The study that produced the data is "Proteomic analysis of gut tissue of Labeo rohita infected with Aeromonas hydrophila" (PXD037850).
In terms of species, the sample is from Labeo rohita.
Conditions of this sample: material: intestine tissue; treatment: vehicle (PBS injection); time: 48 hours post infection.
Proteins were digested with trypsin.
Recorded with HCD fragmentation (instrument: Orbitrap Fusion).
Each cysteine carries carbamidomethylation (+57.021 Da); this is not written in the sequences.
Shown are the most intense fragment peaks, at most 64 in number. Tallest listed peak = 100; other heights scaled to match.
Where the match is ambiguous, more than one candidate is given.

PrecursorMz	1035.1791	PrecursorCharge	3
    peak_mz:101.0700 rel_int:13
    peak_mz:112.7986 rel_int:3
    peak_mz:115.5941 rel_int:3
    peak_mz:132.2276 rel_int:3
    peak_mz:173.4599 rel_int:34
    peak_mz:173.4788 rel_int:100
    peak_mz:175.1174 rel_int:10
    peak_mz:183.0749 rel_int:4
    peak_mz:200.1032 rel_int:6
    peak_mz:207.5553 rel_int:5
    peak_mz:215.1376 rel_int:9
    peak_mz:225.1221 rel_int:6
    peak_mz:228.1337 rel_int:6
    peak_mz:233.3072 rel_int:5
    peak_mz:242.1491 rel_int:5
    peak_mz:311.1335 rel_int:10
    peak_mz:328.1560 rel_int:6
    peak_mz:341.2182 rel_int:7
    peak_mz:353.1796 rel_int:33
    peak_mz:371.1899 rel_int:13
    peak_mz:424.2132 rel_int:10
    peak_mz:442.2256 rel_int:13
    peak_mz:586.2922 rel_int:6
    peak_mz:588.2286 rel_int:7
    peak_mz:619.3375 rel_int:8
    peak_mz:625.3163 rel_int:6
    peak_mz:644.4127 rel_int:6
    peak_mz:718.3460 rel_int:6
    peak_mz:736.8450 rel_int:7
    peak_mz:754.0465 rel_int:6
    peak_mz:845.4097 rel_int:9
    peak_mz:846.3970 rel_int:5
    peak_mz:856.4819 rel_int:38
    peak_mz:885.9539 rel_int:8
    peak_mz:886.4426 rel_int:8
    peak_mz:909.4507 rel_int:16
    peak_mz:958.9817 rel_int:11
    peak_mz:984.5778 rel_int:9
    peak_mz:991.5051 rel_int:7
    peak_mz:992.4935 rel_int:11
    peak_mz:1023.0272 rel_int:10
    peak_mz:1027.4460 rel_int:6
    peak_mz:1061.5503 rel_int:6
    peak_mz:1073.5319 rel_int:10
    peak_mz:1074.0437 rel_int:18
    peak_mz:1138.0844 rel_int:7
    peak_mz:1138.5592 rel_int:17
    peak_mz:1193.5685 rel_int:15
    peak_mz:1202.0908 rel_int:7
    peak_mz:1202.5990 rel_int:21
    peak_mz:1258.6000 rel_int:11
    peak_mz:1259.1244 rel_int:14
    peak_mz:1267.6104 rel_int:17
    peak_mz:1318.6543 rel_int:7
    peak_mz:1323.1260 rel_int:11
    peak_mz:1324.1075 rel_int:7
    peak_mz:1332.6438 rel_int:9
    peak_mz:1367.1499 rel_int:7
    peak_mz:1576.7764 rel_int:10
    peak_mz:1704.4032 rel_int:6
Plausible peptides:
* ELQAQMQETQVQIQMDMSKPDLTAALR - 99%
Molecular formula: C129H219N37O45S3 | Monoisotopic mass: 3102.5148 Da | Bonds covered: 14 of 26 | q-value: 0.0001 | Observed mass: 3102.515 Da
Fragment matches: 101.0700 -> imm. Q, 175.1174 -> y1, 200.1032 -> internal-QA, 215.1376 -> a2, 225.1221 -> b2-H2O, 228.1337 -> internal-QV, 242.1491 -> internal-LQ, 328.1560 -> internal-QAQ, 341.2182 -> internal-VQI, 353.1796 -> b3-H2O, 371.1899 -> b3, 424.2132 -> b4-H2O, 442.2256 -> b4, 644.4127 -> y6, 856.4819 -> y8, 909.4507 -> y16++, 958.9817 -> y17++, 984.5778 -> y9, 1023.0272 -> y18++, 1073.5319 -> y19++, 1138.0844 -> y20++, 1193.5685 -> y21-NH3++, 1202.0908 -> y21++, 1258.6000 -> y22-H2O++, 1259.1244 -> y22-NH3++, 1267.6104 -> y22++, 1323.1260 -> y23-NH3++, 1367.1499 -> y24++, 1576.7764 -> y14